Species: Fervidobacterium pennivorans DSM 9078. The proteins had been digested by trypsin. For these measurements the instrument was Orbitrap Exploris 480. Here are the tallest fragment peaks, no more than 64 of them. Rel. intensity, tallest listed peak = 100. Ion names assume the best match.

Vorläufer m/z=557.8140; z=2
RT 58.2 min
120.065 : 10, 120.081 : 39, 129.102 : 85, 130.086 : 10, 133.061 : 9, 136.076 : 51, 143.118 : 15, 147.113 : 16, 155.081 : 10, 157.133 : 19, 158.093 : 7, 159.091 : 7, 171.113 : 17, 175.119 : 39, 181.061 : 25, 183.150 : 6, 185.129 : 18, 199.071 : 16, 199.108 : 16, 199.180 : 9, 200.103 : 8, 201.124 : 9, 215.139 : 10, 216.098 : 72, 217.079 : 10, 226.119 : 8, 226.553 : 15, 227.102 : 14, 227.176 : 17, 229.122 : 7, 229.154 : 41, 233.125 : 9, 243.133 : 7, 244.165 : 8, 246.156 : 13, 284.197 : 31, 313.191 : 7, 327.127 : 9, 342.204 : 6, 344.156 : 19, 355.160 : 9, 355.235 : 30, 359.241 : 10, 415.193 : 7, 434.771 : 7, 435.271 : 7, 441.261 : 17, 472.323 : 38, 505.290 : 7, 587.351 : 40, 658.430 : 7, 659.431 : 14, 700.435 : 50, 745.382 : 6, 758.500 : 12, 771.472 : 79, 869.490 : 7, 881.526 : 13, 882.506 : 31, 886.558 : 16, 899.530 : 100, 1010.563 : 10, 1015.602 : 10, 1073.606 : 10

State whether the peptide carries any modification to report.
No reportable modification.

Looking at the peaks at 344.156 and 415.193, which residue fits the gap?
The spacing comes out at 71.037. That corresponds to alanine (A), residue mass 71.037.

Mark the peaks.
[(157.133, "internal AL-CO"), (158.093, "y1-NH3"), (175.119, "y1"), (185.129, "internal AL"), (199.071, "b2-NH3"), (199.180, "internal LL-CO"), (200.103, "internal QA"), (216.098, "b2"), (227.176, "internal LL"), (246.156, "y2"), (327.127, "b3-NH3"), (342.204, "y6-NH3 2+"), (344.156, "b3"), (359.241, "y3"), (415.193, "b4"), (441.261, "y8-H2O 2+"), (472.323, "y4"), (505.290, "y9-H2O 2+"), (587.351, "y5"), (700.435, "y6"), (771.472, "y7"), (881.526, "y8-H2O"), (882.506, "y8-NH3"), (899.530, "y8"), (1010.563, "y9-NH3")]

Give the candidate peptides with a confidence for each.
SQQALDLLAR (confidence 0.99)

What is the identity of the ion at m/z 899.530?
m/z 899.530 is identified as y8, representing the last 8 residues (QALDLLAR), charge 1+.